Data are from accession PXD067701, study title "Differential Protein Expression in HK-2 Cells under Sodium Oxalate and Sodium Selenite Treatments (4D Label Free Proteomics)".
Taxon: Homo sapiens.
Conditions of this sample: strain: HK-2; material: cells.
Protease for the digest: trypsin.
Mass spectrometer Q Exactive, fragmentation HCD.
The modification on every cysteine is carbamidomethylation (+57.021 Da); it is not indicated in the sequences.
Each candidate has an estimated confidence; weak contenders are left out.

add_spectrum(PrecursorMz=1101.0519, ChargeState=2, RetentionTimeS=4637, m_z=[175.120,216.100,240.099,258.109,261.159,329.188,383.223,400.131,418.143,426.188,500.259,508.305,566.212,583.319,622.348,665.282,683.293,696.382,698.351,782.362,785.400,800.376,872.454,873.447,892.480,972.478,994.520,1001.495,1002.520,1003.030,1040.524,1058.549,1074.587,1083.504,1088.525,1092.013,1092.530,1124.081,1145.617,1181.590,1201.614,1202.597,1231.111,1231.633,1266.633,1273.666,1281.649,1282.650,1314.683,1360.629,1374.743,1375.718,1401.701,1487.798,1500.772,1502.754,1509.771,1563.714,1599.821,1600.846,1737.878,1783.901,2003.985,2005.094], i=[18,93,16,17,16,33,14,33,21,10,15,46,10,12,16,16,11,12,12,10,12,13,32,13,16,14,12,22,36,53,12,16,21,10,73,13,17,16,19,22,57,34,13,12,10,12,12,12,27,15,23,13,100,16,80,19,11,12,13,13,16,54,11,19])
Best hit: EQCPSVVSLLSESYNPHVR
Estimated confidence: confident
Calculated mass: 2200.0583 Da
Error: +14.1 ppm
Explained intensity: 49%
Protein: 26S proteasome non-ATPase regulatory subunit 1 (PSMD1, Q99460)
Position in protein: 631-649
Protein's organism: Homo sapiens
Stretches of unproven order: E1-Q2, P4-S5, P16-V18
Assignments:
- 175.12: y1
- 240.10: b2-H2O
- 258.11: b2
- 400.13: b3-H2O
- 418.14: b3
- 508.31: y4
- 622.35: y5
- 683.29: b6-H2O
- 782.36: b7-H2O
- 785.40: y6
- 800.38: b7
- 872.45: y7
- 892.48: y16 2+
- 972.48: y17 2+
- 1001.50: y8
- 1088.53: y9
- 1092.01: p-H2O 2+
- 1092.53: p-NH3 2+
- 1201.61: y10
- 1314.68: y11
- 1401.70: y12
- 1500.77: y13
- 1599.82: y14
- 1783.90: y16